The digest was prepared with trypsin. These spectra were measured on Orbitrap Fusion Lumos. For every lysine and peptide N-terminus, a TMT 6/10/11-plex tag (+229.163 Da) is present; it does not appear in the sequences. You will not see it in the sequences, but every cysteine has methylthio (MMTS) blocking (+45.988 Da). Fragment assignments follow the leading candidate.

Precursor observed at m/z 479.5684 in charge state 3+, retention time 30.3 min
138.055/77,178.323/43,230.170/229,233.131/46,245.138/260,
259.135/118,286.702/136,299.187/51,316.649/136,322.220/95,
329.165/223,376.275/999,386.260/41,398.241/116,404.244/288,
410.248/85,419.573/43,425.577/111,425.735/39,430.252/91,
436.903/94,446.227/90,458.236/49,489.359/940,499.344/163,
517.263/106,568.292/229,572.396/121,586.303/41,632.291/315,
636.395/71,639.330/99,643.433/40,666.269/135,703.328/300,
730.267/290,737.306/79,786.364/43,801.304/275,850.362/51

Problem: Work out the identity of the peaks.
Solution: 376.275 y1 +K; 489.359 y2 +L; 636.395 y3 +M(+15.99); 730.267 b4; 801.304 b5 +A; 572.396 y3-CH4SO; 643.433 y4-CH4SO; 446.227 b2-H3PO4; 517.263 b3-H3PO4; 632.291 b4-H3PO4; 666.269 b4-CH4SO; 703.328 b5-H3PO4; 737.306 b5-CH4SO; 850.362 b6-H3PO4; 458.236 p-CH4SO+++; 230.170 cleaved tag

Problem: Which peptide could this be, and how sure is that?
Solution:
  M(+15.99)S(+79.97)ADAM(+15.99)LK (99%)